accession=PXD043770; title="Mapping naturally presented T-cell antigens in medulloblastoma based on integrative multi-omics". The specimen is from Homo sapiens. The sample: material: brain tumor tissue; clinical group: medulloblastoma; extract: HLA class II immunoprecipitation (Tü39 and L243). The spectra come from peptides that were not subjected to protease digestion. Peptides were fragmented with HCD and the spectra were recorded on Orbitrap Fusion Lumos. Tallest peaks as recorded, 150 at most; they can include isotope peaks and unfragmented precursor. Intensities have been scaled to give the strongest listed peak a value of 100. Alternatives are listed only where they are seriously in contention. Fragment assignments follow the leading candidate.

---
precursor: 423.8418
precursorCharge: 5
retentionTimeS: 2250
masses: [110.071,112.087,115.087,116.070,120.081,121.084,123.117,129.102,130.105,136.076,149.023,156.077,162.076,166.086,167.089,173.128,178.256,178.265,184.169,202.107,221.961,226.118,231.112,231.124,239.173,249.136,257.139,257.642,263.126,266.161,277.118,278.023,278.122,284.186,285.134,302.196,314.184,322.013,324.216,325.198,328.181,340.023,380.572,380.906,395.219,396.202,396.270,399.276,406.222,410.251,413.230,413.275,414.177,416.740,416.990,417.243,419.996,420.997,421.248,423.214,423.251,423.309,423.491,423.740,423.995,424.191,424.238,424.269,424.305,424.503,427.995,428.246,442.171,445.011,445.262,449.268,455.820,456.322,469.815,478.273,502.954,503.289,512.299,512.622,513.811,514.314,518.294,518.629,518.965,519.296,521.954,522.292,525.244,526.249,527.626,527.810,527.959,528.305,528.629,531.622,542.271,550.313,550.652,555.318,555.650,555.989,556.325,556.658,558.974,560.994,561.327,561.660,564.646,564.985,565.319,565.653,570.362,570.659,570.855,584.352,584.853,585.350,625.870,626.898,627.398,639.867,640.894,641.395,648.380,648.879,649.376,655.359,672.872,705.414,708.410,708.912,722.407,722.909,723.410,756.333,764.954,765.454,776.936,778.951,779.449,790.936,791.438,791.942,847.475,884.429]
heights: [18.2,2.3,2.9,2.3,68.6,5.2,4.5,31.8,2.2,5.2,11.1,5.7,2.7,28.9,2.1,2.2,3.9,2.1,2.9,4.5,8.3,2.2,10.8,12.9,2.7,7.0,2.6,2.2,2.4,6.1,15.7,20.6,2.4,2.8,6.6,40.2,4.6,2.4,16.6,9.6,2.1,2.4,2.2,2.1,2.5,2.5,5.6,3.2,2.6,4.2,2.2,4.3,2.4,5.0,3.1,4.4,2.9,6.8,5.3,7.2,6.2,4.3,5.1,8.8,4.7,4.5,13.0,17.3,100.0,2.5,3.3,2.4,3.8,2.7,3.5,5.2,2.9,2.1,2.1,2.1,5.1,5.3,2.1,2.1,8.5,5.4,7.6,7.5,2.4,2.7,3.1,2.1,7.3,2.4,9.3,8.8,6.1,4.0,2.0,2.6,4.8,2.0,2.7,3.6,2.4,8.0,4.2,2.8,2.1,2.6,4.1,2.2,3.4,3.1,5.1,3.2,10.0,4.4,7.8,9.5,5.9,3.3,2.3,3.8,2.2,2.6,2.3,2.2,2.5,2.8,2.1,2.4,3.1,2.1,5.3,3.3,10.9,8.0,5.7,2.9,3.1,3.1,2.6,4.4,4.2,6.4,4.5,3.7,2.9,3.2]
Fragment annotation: 166.086 y1+ +F, 266.161 b2+ +KH, 413.230 b3+ +F, 542.271 b4+ +E, 655.359 b5+ +L, 328.181 b5++, 257.139 b7+++ +GG, 884.429 b8+ +D, 277.118 y2-NH3+, 722.407 y13-NH3++, 778.951 y14-NH3++, 249.136 b2-NH3+, 395.219 b3-H2O+, 396.202 b3-NH3+, 525.244 b4-NH3+, 263.126 b4-NH3++, 639.867 b11-H2O++, 314.184 internal KGQ, 414.177 internal HFE, 110.071 imm. H, 112.087 imm. R-NH3, 120.081 imm. F, 121.084 imm. F iso1, 167.089 y1+ iso1, 278.122 y2-NH3+ iso1, 526.249 b4-NH3+ iso1, 722.909 y13-NH3++ iso1, 723.410 y13-NH3++ iso2, 779.449 y14-NH3++ iso1
ID: KHFELGGDKKRKGQVIQF, probability 0.90
Formula: C96H155N29O25; Calculated monoisotopic mass: 2114.1749 Da